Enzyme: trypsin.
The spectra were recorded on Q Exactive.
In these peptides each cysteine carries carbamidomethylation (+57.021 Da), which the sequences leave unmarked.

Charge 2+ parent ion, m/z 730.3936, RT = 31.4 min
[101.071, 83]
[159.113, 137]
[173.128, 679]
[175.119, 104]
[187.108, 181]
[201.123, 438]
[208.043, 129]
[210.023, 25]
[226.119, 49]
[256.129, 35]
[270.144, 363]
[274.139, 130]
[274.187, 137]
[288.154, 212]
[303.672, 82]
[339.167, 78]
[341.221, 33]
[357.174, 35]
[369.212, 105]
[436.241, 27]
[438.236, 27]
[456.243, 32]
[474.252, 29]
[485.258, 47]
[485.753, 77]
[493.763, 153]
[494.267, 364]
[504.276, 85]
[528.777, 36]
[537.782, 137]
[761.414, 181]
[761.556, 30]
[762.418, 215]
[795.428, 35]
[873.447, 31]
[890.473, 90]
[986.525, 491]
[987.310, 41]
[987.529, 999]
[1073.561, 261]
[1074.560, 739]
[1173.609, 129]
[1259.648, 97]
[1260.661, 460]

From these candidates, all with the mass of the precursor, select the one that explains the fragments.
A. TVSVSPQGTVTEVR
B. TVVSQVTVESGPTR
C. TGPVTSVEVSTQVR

Pick A, TVSVSPQGTVTEVR. Matches (b and y ions) = 11 for A, 4 for B and 4 for C.

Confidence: 99%
Assigned peaks:
- 101.071: Q immonium
- 159.113: VS-28 internal
- 173.128: a2
- 175.119: y1
- 187.108: VS internal
- 201.123: b2
- 226.119: PQ internal
- 256.129: SVS-18 internal
- 270.144: b3-18
- 274.139: SVS internal
- 274.187: y2
- 288.154: b3
- 369.212: b4-18
- 456.243: b5-18
- 474.252: b5
- 485.258: y9-17^2+
- 493.763: y9^2+
- 504.276: y4
- 761.414: y7
- 986.525: y9
- 1073.561: y10
- 1259.648: y12